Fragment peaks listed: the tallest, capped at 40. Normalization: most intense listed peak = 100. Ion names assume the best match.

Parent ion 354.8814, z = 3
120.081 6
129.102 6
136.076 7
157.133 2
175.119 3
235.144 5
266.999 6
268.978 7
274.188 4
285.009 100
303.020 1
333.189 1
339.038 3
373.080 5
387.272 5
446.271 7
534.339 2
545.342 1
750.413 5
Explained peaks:
120.081  immonium F
157.133  a2
175.119  y1
274.188  y2
387.272  y3
534.339  y4
750.413  y6
Peptide candidates:
1. ALKSEFLVR, 99%
PTMs: none
Calculated monoisotopic mass: 1061.6233 Da
Mass error: -0.9 ppm
Explained intensity: 15%
Bonds covered: 5 of 8
Precursor neutral mass: 1061.622 Da

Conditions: Species sampled: Homo sapiens. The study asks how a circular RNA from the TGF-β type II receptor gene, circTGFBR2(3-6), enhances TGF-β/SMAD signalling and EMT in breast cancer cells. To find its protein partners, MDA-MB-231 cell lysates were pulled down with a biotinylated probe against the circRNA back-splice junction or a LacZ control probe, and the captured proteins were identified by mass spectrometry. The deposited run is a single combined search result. The sample: strain: MDA-MB-231; material: cell lysate; extract: RNA pull-down with biotinylated antisense probe, on-bead tryptic digest. Digestion of the proteins employed trypsin. Instrument: Orbitrap Exploris 480; fragmentation: HCD.